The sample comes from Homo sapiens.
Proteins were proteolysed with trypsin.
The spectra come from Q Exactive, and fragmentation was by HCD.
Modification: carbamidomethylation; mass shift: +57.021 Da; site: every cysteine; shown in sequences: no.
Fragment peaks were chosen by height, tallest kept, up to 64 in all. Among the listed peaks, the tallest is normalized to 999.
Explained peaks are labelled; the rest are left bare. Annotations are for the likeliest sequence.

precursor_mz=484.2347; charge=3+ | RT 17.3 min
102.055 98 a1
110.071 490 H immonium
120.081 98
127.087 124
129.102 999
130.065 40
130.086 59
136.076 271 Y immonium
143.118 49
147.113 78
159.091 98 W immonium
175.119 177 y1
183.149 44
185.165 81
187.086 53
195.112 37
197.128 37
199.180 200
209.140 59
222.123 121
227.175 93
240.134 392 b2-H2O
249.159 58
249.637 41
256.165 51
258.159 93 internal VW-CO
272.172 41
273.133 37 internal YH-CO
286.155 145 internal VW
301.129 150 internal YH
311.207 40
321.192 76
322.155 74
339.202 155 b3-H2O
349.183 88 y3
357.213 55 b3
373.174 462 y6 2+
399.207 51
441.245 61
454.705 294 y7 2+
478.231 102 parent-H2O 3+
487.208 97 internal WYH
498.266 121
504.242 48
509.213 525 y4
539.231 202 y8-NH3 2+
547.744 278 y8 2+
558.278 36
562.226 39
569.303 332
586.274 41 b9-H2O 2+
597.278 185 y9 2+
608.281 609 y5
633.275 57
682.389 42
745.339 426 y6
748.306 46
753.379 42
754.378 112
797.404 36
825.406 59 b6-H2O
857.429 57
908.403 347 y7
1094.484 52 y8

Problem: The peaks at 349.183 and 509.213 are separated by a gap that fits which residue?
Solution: The separation is 160.030, consistent with cysteine (C) with carbamidomethylation at residue mass 160.031.

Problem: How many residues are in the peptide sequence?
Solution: 11 amino acid residues.

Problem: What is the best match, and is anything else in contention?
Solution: EKVWYHVCSSR
Est. probability: 0.99

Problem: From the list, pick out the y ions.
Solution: y1, y3, y4, y5, y6, y7, y8 and y9.